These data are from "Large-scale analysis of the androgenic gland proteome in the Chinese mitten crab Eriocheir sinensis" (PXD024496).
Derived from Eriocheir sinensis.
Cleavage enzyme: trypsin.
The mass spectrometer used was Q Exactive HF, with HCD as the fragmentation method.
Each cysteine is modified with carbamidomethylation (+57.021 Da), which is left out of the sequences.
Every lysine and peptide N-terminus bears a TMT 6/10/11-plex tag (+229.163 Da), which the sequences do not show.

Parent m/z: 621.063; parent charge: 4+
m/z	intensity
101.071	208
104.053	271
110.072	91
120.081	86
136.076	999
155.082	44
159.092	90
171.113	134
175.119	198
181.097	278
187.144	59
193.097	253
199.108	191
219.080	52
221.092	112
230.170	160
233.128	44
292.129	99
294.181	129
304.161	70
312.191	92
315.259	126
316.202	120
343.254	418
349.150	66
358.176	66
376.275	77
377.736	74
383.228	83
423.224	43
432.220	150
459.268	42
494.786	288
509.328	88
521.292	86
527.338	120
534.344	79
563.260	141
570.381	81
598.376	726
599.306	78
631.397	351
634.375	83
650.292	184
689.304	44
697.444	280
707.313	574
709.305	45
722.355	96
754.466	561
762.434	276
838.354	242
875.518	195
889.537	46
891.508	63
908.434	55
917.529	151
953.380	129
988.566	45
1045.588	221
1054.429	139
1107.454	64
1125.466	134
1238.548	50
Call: IPSAVGYQPTLATDMGSMQER - secure
Elemental formula: C103[13C]4H174N27[15N]O35S2 | Theoretical neutral mass: 2480.2242 Da | Matched intensity: 77% | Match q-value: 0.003 | Residues whose order the peaks leave open: P2-S3, P9-T10
Annotation: y1 at 175.119; y2 at 304.161; y3 at 432.220; y4 at 563.260; y5 at 650.292; y6 at 707.313; y7 at 838.354; y8 at 953.380; y9 at 1054.429; y10 at 1125.466; y11 at 1238.548; b1 at 343.254; b3 at 527.338; b4 at 598.376; b5 at 697.444; b6 at 754.466; b7 at 917.529; b8 at 1045.588; y6-H2O at 689.304; y10-H2O at 1107.454; b3-H2O at 509.328; a1 at 315.259; a4 at 570.381; a7 at 889.537; AV internal at 171.113; PT-H2O internal at 181.097; GY-CO internal at 193.097; PT internal at 199.108; SM internal at 219.080; GY internal at 221.092; YQ internal at 292.129; PTL-H2O internal at 294.181; PTL internal at 312.191; GYQ internal at 349.150; PTLA internal at 383.228; PTLATD internal at 599.306; immonium Q at 101.071; immonium M at 104.053; immonium Y at 136.076; intact tag at 230.170